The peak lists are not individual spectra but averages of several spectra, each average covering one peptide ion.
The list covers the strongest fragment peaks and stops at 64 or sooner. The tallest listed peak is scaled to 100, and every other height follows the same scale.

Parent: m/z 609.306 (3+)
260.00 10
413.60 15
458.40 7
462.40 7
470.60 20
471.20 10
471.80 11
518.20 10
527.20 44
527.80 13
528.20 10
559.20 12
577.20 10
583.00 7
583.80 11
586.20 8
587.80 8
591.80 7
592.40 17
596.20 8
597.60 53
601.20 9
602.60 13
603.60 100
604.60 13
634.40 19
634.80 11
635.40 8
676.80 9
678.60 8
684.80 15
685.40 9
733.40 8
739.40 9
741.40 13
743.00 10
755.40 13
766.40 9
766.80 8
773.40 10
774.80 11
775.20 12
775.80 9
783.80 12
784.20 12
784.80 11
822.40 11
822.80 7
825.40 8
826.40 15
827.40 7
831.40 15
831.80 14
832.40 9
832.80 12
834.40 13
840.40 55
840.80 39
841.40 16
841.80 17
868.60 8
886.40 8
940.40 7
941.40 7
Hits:
* GTGELTTLLNSM(ox)C(cam)TAIK: high, 99%
Elemental formula: C75H132N20O28S2
Calculated monoisotopic mass: 1824.8961 Da
Share of listed intensity explained: 41%
Bond coverage: 12 of 16
Stretches of unproven order: G1-T2, G3-E4, C13-A15
Peak assignments: 260.00 is y2; 592.40 is y5; 739.40 is y6; 826.40 is y7; 940.40 is y8; 527.20 is y9++; 583.80 is y10++; 634.40 is y11++; 684.80 is y12++; 741.40 is y13++; 834.40 is y15++; 458.40 is b5; 559.20 is b6; 773.40 is b8; 886.40 is b9; 783.80 is b15++; 840.40 is b16++; 603.60 is parent-H2O+++; 827.40 is y7 isotope

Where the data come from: The sample is from Danio rerio. The fragments were produced by CID. The fragment scans are low resolution (about ±0.5 m/z).